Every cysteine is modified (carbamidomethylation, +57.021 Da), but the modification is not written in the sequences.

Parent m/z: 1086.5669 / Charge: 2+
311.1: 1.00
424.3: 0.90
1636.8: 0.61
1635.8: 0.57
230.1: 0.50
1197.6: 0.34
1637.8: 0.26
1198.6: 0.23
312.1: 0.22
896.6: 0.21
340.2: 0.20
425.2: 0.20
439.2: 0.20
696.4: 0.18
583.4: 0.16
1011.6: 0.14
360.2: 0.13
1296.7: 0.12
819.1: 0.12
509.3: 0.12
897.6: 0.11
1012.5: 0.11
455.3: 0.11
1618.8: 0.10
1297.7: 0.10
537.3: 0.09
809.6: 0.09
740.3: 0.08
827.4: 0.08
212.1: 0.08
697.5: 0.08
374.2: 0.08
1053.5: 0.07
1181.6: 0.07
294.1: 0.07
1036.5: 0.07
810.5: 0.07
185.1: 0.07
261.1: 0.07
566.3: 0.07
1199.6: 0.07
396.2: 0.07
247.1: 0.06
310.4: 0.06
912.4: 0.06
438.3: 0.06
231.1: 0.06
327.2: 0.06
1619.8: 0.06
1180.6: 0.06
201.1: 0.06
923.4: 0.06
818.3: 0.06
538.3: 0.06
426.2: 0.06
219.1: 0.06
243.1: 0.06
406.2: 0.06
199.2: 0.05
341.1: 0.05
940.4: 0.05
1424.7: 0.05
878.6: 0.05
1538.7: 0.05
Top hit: YM(+15.99)LLPNQVWDSIIQQATK(+8.01), 99%
PTMs: oxidation on M2 and a heavy SILAC label on K18; Formula: C92[13C]6H154N22[15N]2O29S; Theoretical neutral mass: 2171.1176 Da; Matched intensity: 66%; Source protein: Exportin-1 (XPO1, O14980); Organism: Homo sapiens
What each peak is:
- 327.2: y(3)
- 455.3: y(4)
- 583.4: y(5)
- 696.4: y(6)
- 809.6: y(7)
- 896.6: y(8)
- 1011.6: y(9)
- 1197.6: y(10)
- 1296.7: y(11)
- 1424.7: y(12)
- 1538.7: y(13)
- 1635.8: y(14)
- 311.1: b(2)
- 424.3: b(3)
- 537.3: b(4)
- 438.3: y(4)-NH3
- 566.3: y(5)-NH3
- 878.6: y(8)-H2O
- 1180.6: y(10)-NH3
- 1618.8: y(14)-NH3
- 294.1: b(2)-NH3
- 406.2: b(3)-H2O
- 396.2: a(3)
- 509.3: a(4)
- 425.2: b(3) isotope
- 697.5: y(6) isotope
- 897.6: y(8) isotope
- 1012.5: y(9) isotope
- 1198.6: y(10) isotope
- 1297.7: y(11) isotope
- 1619.8: y(14)-NH3 isotope
- 1636.8: y(14) isotope

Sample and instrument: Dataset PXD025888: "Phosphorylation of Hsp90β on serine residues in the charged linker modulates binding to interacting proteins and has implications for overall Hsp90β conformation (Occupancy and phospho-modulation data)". The sample comes from Homo sapiens. Which instrument? Orbitrap Fusion. Fragment tolerance: 0.5 m/z.